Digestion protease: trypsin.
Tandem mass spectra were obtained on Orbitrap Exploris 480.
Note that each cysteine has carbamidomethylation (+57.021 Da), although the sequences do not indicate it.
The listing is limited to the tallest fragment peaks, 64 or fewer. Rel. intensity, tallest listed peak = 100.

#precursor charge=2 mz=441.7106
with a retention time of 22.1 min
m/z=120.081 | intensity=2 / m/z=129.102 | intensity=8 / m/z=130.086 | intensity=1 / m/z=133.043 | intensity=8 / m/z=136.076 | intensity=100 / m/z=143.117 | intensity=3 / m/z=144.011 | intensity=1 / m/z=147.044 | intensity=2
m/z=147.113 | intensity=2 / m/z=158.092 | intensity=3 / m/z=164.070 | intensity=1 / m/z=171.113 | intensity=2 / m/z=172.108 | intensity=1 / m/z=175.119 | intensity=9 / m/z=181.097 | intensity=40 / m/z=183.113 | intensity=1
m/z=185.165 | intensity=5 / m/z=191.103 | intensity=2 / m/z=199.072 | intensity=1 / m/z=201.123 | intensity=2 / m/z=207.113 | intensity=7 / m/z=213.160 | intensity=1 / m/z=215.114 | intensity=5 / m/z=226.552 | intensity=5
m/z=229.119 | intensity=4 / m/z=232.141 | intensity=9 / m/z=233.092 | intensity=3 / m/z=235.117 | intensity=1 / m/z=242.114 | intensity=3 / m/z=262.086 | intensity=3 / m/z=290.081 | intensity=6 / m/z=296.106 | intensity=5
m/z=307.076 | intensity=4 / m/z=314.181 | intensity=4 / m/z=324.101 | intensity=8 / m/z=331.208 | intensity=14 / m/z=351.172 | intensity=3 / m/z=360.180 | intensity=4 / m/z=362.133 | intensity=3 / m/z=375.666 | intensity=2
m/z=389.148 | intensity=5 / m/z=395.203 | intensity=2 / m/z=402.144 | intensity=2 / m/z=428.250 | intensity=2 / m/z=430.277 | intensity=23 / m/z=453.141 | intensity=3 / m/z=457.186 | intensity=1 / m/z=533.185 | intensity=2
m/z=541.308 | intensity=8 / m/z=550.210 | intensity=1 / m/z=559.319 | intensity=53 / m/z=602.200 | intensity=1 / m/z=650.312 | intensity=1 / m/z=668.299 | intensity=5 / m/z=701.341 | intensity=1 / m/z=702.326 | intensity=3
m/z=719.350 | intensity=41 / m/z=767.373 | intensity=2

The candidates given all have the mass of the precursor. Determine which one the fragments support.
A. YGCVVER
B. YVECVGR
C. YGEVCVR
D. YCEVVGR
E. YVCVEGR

Select D (YCEVVGR).

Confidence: confident, 99%
Annotated peaks: 136.076 -> imm Y, 559.319 -> y5, 719.350 -> y6, 430.277 -> y4, 331.208 -> y3, 175.119 -> y1, 232.141 -> y2, 133.043 -> imm C(cam), 324.101 -> b2, 541.308 -> y5-H2O, 290.081 -> int CE, 296.106 -> a2, 215.114 -> y2-NH3, 389.148 -> int CEV, 314.181 -> y3-NH3, 360.180 -> y6^2, 229.119 -> int EV, 453.141 -> b3, 262.086 -> int CE-CO, 158.092 -> y1-NH3, 351.172 -> y6-H2O^2, 702.326 -> y6-NH3, 201.123 -> int EV-CO, 701.341 -> y6-H2O